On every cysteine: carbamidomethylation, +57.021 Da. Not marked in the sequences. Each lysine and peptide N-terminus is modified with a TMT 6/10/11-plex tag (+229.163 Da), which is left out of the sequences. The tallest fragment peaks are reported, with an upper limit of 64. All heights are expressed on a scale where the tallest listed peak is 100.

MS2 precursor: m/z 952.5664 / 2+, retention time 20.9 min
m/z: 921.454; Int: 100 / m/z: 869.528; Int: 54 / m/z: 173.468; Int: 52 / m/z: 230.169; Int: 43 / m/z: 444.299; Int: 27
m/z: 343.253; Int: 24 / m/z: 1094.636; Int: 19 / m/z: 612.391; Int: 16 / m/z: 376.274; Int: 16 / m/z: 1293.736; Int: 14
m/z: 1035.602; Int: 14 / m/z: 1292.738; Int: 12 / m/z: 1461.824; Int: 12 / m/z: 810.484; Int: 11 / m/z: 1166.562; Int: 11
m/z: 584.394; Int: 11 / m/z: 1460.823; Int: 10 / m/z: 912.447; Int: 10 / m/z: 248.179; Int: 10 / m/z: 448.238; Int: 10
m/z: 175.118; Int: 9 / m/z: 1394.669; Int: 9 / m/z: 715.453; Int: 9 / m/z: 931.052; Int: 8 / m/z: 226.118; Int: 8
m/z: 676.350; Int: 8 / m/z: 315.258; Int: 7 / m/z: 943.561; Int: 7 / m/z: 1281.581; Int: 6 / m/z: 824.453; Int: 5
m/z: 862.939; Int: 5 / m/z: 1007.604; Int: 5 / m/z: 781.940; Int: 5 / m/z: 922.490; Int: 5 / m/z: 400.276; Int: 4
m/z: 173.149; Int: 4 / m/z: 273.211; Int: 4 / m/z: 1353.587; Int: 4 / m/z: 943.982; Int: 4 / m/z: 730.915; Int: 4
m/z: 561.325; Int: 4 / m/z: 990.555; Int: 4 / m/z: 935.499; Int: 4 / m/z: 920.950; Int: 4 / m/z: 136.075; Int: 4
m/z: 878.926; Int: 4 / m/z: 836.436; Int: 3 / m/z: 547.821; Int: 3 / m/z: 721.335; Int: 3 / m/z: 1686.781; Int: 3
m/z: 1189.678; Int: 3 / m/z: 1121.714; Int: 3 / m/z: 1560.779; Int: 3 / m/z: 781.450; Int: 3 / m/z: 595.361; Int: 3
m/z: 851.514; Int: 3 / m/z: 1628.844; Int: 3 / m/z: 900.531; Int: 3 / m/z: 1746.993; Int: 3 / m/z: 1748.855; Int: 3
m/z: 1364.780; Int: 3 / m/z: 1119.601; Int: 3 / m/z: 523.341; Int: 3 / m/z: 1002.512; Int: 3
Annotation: 376.274 = y1; 715.453 = y4; 869.528 = y6; 1094.636 = y8; 547.821 = y8++; 1292.738 = y10; 1460.823 = y12; 730.915 = y12++; 343.253 = b1; 444.299 = b2; 612.391 = b4; 810.484 = b6; 1035.602 = b8; 1189.678 = b10; 851.514 = y6-H2O; 523.341 = b3-H2O; 315.258 = a1; 584.394 = a4; 1007.604 = a8; 943.561 = prec-H2O++; 230.169 = whole tag; 1293.736 = y10 M+1; 1461.824 = y12 M+1
Best match: LTPAPTPQPGPLEK
Reliability: confident
Chemical formula: C82[13C]8H148N18[15N]2O24
Calculated monoisotopic mass: 1903.1184 Da
Error: -0.1 ppm
Intensity explained: 48%
Bonds covered: 7 of 13
Protein match: Uncharacterized protein (CTHT_0011520, G0S0W9)
Protein positions: 519-532
Neutral mass: 1903.118 Da

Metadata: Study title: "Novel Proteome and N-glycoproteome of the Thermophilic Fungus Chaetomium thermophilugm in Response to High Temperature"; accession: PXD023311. Source organism: Thermochaetoides thermophila. Sample conditions: strain: CGMCC 3.17990; material: mycelium; medium: CCM medium; time: 3 days growth; temperature: 30, 50 and 55 °C mixed in one TMT set; fraction: 10. The proteins had been digested by trypsin. How were the spectra acquired? On Q Exactive Plus, using HCD.